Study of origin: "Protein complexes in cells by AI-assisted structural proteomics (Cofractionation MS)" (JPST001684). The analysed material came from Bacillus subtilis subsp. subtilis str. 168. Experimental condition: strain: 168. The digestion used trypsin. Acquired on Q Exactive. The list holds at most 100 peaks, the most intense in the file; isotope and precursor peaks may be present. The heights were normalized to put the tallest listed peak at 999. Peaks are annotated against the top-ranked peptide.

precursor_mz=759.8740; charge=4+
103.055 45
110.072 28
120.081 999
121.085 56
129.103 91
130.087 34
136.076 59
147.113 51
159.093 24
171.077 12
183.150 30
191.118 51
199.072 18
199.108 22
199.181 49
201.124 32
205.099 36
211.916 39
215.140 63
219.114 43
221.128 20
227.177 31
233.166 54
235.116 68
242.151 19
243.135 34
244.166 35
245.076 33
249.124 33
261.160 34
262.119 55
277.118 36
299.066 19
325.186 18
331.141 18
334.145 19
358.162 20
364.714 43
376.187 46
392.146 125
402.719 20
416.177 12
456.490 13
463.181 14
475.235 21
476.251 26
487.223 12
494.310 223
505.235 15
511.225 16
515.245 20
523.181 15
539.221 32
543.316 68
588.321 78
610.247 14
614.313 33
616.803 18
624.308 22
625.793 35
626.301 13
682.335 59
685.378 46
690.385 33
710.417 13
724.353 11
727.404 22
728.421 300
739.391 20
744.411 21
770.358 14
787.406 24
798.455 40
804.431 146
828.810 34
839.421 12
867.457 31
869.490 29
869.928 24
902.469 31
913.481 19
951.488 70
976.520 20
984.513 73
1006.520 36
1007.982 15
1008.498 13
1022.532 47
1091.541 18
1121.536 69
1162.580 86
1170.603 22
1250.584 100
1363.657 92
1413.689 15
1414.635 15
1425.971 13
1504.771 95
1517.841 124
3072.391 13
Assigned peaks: y1 +K (147.113), y4 +PHI (494.310), y6 +PH (728.421), y6^2 (364.714), y8 +YD (1006.520), y9 +D (1121.536), y10 +E (1250.584), y10^2 (625.793), y11 +I (1363.657), y11^2 (682.335), y14^2 +DFI (869.928), y16^2 +FE (1007.982), b5 (543.316), b6 +F (690.385), b7 +N (804.431), b7^2 (402.719), b8 +F (951.488), b8^2 (476.251), b9 +A (1022.532), b12 +FED (1413.689), y1-H2O (129.103), y1-NH3 (130.087), b3-H2O (325.186), b7-NH3 (787.406), int. FA-CO (191.118), int. II-CO (199.181), int. SI (201.124), int. IE-CO (215.140), int. FA (219.114), int. II (227.177), int. IF-CO (233.166), int. IE (243.135), int. ED (245.076), int. FE-CO (249.124), int. IF (261.160), int. FN (262.119), int. FE (277.118), int. IED (358.162), int. DFI (376.187), int. FED (392.146), int. AFED (463.181), imm. H (110.072), imm. F (120.081), imm. Y (136.076), imm. F iso1 (121.085)
Putative peptide: KVDSIFNFAFEDFIIEDYDPHPHIK (secure, 99%)
PTMs: none
Calculated mass: 3035.4705 Da
Mass error: -1.2 ppm
Intensity explained: 69%
Bond coverage: 14 of 24
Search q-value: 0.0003
Protein's organism: Bacillus subtilis
Observed mass: 3035.467 Da